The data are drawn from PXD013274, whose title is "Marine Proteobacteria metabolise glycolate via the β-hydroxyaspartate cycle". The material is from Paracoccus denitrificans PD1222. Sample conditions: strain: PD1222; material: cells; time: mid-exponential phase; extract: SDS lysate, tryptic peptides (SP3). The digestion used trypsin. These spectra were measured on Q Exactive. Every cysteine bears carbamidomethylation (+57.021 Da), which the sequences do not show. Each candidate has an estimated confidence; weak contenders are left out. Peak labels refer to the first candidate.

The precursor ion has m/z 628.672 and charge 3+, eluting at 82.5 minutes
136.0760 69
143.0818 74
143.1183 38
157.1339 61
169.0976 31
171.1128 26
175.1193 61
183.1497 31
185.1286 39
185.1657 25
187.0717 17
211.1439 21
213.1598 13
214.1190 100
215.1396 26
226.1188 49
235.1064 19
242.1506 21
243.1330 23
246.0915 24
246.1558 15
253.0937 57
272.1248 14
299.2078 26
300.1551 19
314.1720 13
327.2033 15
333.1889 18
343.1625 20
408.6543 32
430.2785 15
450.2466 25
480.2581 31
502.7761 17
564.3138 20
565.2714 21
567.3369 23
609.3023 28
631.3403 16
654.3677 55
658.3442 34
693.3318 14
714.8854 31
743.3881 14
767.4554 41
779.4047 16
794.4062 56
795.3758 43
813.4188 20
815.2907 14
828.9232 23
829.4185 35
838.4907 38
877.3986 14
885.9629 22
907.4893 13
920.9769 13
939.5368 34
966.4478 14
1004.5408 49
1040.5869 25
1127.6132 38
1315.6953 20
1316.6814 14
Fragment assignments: y1 at 175.1193, y2 at 246.1558, y4 at 430.2785, y5 at 567.3369, y6 at 654.3677, y7 at 767.4554, y8 at 838.4907, y9 at 939.5368, y10 at 1040.5869, y11 at 1127.6132, y11 2+ at 564.3138, y13 2+ at 658.3442, y14 2+ at 714.8854, y15 2+ at 779.4047, b2 at 143.0818, b3 at 214.1190, b4 at 327.2033, a4 at 299.2078, int. ELG at 300.1551, int. AIE at 314.1720
Putative peptide: AAAIELGMSTTALSHAIAR
Probability: 99%
Mods: none; Theoretical neutral mass: 1882.9935 Da; Intensity explained: 37%; Organism: Paracoccus denitrificans